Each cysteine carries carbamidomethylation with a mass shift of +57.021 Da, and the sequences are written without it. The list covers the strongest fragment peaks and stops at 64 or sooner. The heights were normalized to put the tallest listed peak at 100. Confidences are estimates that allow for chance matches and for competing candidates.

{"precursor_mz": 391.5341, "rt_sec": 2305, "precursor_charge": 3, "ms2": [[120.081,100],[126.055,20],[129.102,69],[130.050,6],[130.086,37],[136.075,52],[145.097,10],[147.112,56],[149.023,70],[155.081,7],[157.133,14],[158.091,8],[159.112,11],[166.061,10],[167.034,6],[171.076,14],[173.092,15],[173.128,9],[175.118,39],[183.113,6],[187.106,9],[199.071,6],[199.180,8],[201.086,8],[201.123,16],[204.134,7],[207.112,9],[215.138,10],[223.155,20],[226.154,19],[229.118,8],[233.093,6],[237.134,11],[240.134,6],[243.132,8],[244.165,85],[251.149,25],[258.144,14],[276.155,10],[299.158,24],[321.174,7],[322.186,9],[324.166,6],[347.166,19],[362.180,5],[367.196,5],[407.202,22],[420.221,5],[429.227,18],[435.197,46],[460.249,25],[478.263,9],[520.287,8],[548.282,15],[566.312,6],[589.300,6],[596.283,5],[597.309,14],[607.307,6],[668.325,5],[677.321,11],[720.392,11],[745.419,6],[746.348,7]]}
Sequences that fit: {"ESVHLESFPK": "99%"}
PTMs: none
Chemical formula: C53H81N13O17
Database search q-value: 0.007
From protein: Paired amphipathic helix protein Sin3a (Sin3a, Q60520)
Protein's organism: Mus musculus
Precursor neutral mass: 1171.580 Da
Stretches of unproven order: E1-V3, S7-F8
Marked peaks:
Imm-F	120.081
y1-H2O	129.102
y1-NH3	130.086
y1	147.112
b2-H2O	199.071
y2-H2O	226.154
y2	244.165
internal SVH	324.166
y7-H2O^2+	420.221
y7^2+	429.227
b4-H2O	435.197
y4-H2O	460.249
y4	478.263
b5-H2O	548.282
y5-H2O	589.300
y5	607.307
b6-H2O	677.321
y6	720.392

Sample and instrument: The sample originates from Mus musculus. The sample: material: male germ cells; fraction: fraction 1. Digestion: trypsin. Instrument: Q Exactive HF, HCD.